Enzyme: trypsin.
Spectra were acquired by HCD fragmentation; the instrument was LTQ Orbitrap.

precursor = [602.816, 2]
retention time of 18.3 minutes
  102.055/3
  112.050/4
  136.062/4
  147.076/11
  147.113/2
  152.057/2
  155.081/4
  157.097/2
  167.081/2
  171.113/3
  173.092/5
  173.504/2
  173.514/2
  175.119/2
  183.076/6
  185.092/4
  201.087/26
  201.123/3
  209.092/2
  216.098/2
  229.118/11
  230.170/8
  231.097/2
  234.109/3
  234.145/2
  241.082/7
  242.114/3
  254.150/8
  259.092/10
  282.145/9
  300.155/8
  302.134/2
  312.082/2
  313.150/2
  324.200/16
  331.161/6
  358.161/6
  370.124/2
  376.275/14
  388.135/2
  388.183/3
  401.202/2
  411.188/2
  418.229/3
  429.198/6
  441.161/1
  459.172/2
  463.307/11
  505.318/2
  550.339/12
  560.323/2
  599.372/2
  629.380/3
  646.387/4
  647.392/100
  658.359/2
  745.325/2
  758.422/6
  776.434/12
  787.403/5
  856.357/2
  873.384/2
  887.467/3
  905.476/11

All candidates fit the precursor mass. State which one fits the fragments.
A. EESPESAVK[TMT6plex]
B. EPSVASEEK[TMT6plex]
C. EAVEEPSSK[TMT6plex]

EAVEEPSSK[TMT6plex], labeled C. Compare the matched b and y ions: 2 for A, 2 for B and 10 for C.

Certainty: very strong, 99%
Peak assignments:
376.275: y1
463.307: y2
550.339: y3
647.392: y4
324.200: y4++
776.434: y5
905.476: y6
201.087: b2
300.155: b3
429.198: b4
629.380: y4-H2O
758.422: y5-H2O
887.467: y6-H2O
183.076: b2-H2O
282.145: b3-H2O
411.188: b4-H2O
102.055: a1
173.092: a2
401.202: a4
157.097: int PS-CO
167.081: int PS-H2O
171.113: int AV
185.092: int PS
201.123: int VE-CO
229.118: int VE
231.097: int EE-CO
241.082: int EE-H2O
259.092: int EE
358.161: int VEE
230.170: intact tag